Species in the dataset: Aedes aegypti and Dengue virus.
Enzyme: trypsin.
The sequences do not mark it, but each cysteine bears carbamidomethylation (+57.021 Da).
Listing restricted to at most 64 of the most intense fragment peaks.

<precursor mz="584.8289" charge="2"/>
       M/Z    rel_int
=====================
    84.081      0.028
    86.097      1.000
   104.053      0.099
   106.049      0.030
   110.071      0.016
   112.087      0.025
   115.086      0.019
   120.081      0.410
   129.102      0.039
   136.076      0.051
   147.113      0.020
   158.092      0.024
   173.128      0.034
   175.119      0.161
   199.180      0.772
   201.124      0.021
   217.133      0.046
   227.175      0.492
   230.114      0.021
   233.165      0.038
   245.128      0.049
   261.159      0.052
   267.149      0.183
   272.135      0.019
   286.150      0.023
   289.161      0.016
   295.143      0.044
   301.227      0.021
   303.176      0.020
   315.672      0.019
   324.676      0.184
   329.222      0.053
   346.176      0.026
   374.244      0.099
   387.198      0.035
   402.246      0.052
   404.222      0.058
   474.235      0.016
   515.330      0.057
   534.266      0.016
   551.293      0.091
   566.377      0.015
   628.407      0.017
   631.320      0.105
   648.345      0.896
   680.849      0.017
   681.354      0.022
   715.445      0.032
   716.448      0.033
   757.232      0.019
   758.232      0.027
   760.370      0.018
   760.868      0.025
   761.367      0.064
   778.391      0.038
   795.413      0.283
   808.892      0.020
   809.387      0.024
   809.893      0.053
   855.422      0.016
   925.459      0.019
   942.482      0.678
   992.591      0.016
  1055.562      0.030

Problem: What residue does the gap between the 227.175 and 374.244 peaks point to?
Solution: Subtraction gives 147.069, which matches the residue mass of phenylalanine (F) (147.068).

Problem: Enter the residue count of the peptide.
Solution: Residue count: 9.

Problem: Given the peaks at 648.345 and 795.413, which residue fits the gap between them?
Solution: The step is 147.068; phenylalanine (F) has residue mass 147.068 and matches it.

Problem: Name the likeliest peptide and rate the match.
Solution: LIFFPFTQR - very high, 99%

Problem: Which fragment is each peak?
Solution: 86.097: imm L/I, 112.087: imm R-NH3, 120.081: imm F, 158.092: y1-NH3, 175.119: y1, 199.180: a2, 217.133: internal FP-CO, 227.175: b2, 230.114: internal TQ, 233.165: internal IF-CO, 245.128: internal FP, 261.159: internal IF, 267.149: internal FF-CO, 286.150: y2-NH3, 295.143: internal FF, 303.176: y2, 315.672: y5-H2O^2+, 324.676: y5^2+, 346.176: internal PFT, 374.244: b3, 387.198: y3-NH3, 404.222: y3, 474.235: internal PFTQ, 534.266: y4-NH3, 551.293: y4, 631.320: y5-NH3, 648.345: y5, 778.391: y6-NH3, 795.413: y6, 925.459: y7-NH3, 942.482: y7, 1055.562: y8

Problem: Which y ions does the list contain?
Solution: y1, y2, y3, y4, y5, y6, y7 and y8.

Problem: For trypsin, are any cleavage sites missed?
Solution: No.

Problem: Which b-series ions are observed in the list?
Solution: b2 and b3.

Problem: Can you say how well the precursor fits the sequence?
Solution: Theoretical m/z = 584.8293, thus error = -0.7 ppm.